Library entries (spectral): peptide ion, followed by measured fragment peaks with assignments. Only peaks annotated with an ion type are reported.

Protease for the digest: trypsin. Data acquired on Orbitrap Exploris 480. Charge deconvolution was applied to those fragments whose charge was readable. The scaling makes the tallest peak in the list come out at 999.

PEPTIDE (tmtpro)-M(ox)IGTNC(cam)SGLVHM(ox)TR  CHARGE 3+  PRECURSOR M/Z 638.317
110.071 / 324 = imm. H, 175.119 / 223 = y1, 276.166 / 238 = y2, 359.204 / 219 = y3-CH4SO, 423.202 / 199 = y3,
452.250 / 999 = b1, 496.262 / 710 = y4-CH4SO, 501.335 / 258 = b2-CH4SO, 537.338 / 249 = a2, 558.357 / 300 = b3-CH4SO,
560.261 / 804 = y4, 565.333 / 407 = b2, 595.331 / 661 = y5-CH4SO, 622.355 / 643 = b3, 659.329 / 476 = y5,
659.402 / 201 = b4-CH4SO, 705.393 / 202 = b4-H2O, 708.415 / 181 = y6-CH4SO, 723.403 / 353 = b4, 765.436 / 862 = y7-CH4SO,
772.413 / 123 = y6, 773.445 / 289 = b5-CH4SO, 819.435 / 240 = b5-H2O, 829.434 / 353 = y7, 837.445 / 352 = b5,
852.467 / 780 = y8-CH4SO, 916.465 / 300 = y8, 997.474 / 220 = b6, 1012.499 / 378 = y9-CH4SO, 1076.496 / 133 = y9,
1126.542 / 226 = y10-CH4SO, 1141.529 / 130 = b8
Reliability: near certain, 99%

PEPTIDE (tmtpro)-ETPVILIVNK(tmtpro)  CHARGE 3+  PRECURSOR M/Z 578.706
434.258 / 148 = b1, 451.319 / 337 = y1, 535.303 / 317 = b2, 565.362 / 362 = y2, 664.428 / 182 = y3,
731.425 / 999 = b4, 844.508 / 531 = b5
Reliability: near certain, 99%

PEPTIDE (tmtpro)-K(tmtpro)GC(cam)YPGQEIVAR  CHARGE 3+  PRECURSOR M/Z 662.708
175.118 / 689 = y1, 246.155 / 128 = y2, 305.214 / 388 = tag ion, 412.181 / 122 = int(PGQE), 458.307 / 422 = y4,
772.427 / 240 = y7, 869.480 / 999 = y8, 954.563 / 320 = b3, 1032.540 / 243 = y9, 1089.634 / 508 = a4,
1117.628 / 669 = b4, 1249.591 / 671 = y11, 1399.760 / 313 = b7, 1528.802 / 667 = b8, 1641.886 / 265 = b9
Reliability: near certain, 99%

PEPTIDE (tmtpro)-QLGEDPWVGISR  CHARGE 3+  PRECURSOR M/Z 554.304
158.092 / 58 = y1-NH3, 159.091 / 463 = imm. W, 175.118 / 206 = y1, 187.071 / 228 = int(GE), 245.124 / 163 = y2-NH3,
256.144 / 381 = int(PW-CO), 262.150 / 55 = y2, 284.139 / 383 = int(PW), 302.097 / 81 = int(GED), 305.214 / 214 = tag ion,
405.277 / 55 = a1, 407.731 / 142 = y7++, 415.230 / 81 = y4-NH3, 432.256 / 973 = y4, 433.271 / 935 = b1,
531.324 / 802 = y5, 546.356 / 364 = b2, 603.377 / 285 = b3, 717.402 / 999 = y6, 732.420 / 225 = b4,
814.455 / 751 = y7, 847.447 / 853 = b5
Reliability: near certain, 99%